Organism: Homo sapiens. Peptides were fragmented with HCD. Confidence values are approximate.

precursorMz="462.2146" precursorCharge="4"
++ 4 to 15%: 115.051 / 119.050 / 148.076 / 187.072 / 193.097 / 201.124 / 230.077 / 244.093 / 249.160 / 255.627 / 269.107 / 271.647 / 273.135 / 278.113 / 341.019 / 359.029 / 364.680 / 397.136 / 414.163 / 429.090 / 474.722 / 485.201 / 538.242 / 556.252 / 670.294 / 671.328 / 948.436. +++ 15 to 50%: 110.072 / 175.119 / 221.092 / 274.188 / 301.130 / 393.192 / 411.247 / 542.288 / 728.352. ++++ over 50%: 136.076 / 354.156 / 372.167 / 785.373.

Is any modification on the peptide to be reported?
No, none to report.

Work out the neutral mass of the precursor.
First m/z − 1.00728, then × 4: 1844.829 Da.

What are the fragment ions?
y(1) +R 175.119
y(2) +V 274.188
y(3) +H 411.247
y(4) +M 542.288
y(4)²⁺ 271.647
y(5) +E 671.328
y(6) +G 728.352
y(6)²⁺ 364.680
y(7) +G 785.373
y(7)²⁺ 393.192
y(8) +Y 948.436
y(8)²⁺ 474.722
b(2) +HY 301.130
b(3) +A 372.167
b(5) +PS 556.252
b(6) +N 670.294
b(3)-H2O 354.156
b(5)-H2O 538.242
a(2) 273.135
int GG 115.051
int GE 187.072
int YG-CO 193.097
int YG 221.092
int ND 230.077
int GGE 244.093
int MH 269.107
int YGG 278.113
int PSND 414.163
Imm-H 110.072
Imm-Y 136.076

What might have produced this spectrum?
1) HYAPSNDIYGGEMHVR	99%

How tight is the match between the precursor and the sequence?
Error in ppm: +1.6 (calculated m/z 462.2139).